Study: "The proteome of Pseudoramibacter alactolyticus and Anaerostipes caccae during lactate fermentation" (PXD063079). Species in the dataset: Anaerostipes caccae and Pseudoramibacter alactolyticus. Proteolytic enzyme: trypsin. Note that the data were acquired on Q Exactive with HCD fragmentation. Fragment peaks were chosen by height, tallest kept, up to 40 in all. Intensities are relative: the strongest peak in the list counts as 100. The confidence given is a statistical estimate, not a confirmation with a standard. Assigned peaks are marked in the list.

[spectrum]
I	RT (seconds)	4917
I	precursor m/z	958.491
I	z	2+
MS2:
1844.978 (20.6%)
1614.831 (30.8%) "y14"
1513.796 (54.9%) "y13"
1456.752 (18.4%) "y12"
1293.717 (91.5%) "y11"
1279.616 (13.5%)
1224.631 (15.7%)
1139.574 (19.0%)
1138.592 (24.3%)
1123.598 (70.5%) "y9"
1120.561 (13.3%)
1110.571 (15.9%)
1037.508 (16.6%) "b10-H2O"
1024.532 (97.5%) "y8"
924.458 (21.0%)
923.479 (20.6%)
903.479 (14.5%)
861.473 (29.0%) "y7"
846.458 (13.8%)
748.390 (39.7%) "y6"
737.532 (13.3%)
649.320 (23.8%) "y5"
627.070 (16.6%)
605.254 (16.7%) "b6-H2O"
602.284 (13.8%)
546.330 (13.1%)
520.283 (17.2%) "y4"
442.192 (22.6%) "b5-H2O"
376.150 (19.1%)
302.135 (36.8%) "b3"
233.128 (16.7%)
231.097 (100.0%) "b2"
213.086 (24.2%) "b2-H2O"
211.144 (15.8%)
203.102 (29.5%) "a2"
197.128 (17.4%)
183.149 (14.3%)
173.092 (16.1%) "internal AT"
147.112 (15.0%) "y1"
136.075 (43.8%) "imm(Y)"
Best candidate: TEATGYGLVYIVEEMLK
Conf.: confident
Other possibilities: none
Mods: none
Backbone bonds with an ion: 12 of 16
Protein: Glutamate dehydrogenase (HMP0721_0785, E6MFM4)
Residues: 206-222
Species: Pseudoramibacter alactolyticus
Neutral mass: 1914.967 Da
Stretches of unproven order: T1-E2, G7-L8, E14-L16